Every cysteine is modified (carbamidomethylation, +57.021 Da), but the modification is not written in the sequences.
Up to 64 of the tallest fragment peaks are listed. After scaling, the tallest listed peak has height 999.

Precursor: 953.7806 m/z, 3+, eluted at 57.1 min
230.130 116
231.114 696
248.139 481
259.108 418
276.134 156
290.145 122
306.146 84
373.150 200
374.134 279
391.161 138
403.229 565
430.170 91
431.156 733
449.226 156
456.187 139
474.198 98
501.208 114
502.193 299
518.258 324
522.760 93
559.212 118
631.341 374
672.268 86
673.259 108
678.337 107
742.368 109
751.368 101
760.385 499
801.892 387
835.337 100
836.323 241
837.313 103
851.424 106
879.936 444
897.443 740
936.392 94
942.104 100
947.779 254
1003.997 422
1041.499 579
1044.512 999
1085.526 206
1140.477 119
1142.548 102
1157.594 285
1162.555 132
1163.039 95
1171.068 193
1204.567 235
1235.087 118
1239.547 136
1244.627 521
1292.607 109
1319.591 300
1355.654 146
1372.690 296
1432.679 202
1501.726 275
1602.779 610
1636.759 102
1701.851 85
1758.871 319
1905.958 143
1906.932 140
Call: QFDGAGNYTFGVTEQSIFHEIDIDR
Certainty: 99%
Mass error: +1.8 ppm
Intensity explained: 81%
Backbone bonds with an ion: 20 of 24
Organism: Frankia alni
Order not shown by the fragments: Q1-F2, G4-A5, T9-F10, D24-R25
Fragment assignments:
230.130 116 ?
231.114 696 ?
248.139 481 a2
259.108 418 b2-NH3
276.134 156 b2
290.145 122 y2
306.146 84 internal TFG
373.150 200 b3-H2O
374.134 279 b3-NH3
391.161 138 b3
403.229 565 y3
430.170 91 b4-H2O
431.156 733 b4-NH3
449.226 156 y7^2
456.187 139 ?
474.198 98 ?
501.208 114 b5-H2O
502.193 299 b5-NH3
518.258 324 y4
522.760 93 y8^2
559.212 118 b6-NH3
631.341 374 y5
672.268 86 b7-H2O
673.259 108 b7-NH3
678.337 107 y11-NH3^2
742.368 109 y6-H2O
751.368 101 y12^2
760.385 499 y6
801.892 387 y13^2
835.337 100 b8-H2O
836.323 241 b8-NH3
837.313 103 ?
851.424 106 y14^2
879.936 444 y15^2
897.443 740 y7
936.392 94 b9-H2O
942.104 100 ?
947.779 254 precursor-H2O^3
1003.997 422 y17^2
1041.499 579 ?
1044.512 999 y8
1085.526 206 y18^2
1140.477 119 b11-H2O
1142.548 102 y19^2
1157.594 285 y9
1162.555 132 ?
1163.039 95 b21-NH3^2
1171.068 193 y20^2
1204.567 235 ?
1235.087 118 y22^2
1239.547 136 b12-H2O
1244.627 521 y10
1292.607 109 y23^2
1319.591 300 ?
1355.654 146 y11-NH3
1372.690 296 y11
1432.679 202 ?
1501.726 275 y12
1602.779 610 y13
1636.759 102 ?
1701.851 85 y14
1758.871 319 y15
1905.958 143 ?
1906.932 140 ?

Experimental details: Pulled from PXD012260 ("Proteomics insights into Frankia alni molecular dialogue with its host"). The sample was taken from Frankia alni ACN14a. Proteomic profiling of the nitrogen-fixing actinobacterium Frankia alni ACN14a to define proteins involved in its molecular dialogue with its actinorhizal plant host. The protein sample was treated with trypsin for digestion. The data come from Q Exactive.